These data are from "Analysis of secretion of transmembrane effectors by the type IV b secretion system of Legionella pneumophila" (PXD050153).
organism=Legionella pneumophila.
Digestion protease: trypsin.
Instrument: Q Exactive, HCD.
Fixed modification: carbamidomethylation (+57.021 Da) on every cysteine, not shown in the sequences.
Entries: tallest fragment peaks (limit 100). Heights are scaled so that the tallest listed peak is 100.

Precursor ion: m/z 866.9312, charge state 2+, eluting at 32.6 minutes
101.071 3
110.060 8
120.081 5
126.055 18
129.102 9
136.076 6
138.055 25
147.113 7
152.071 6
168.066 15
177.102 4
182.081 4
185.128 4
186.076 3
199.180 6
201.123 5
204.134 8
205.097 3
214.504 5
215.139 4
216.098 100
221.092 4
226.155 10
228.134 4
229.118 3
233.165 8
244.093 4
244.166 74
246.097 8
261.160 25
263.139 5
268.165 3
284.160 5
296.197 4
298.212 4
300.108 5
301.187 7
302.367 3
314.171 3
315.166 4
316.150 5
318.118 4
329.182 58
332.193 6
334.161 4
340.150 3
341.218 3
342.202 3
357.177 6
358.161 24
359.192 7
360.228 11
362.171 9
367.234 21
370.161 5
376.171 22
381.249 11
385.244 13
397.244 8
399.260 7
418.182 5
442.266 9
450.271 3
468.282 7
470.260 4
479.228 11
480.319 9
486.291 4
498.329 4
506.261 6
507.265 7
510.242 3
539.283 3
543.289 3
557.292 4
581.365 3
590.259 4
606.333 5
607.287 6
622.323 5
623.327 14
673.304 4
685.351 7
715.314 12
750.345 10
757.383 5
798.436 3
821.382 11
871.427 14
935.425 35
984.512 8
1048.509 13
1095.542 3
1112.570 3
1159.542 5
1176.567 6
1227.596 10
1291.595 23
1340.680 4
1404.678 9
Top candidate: TNIIDQINAE[+14.0157]QM[+15.9949]QGK
Assignment confidence: 0.90
Close rivals: nothing close
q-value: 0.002
Taxon: Legionella pneumophila
Neutral mass: 1731.848 Da
Residues the ladder does not order: T1-N2
Assigned peaks: {"101.071": "immonium Q", "129.102": "y1-H2O", "147.113": "y1", "204.134": "y2", "216.098": "b2", "301.187": "a3", "315.166": "y3-NH3", "329.182": "b3", "332.193": "y3", "341.218": "int NII", "342.202": "int IID", "357.177": "int IDQ", "442.266": "b4", "470.260": "int IIDQ", "479.228": "y4", "539.283": "b5-H2O", "543.289": "y5-CH4SO", "557.292": "b5", "590.259": "y5-NH3", "607.287": "y5", "685.351": "b6", "750.345": "y6", "757.383": "y7-CH4SO", "798.436": "b7", "821.382": "y7", "871.427": "y8-CH4SO", "935.425": "y8", "984.512": "y9-CH4SO", "1048.509": "y9", "1112.570": "y10-CH4SO", "1159.542": "y10-NH3", "1176.567": "y10", "1227.596": "y11-CH4SO", "1291.595": "y11", "1340.680": "y12-CH4SO", "1404.678": "y12"}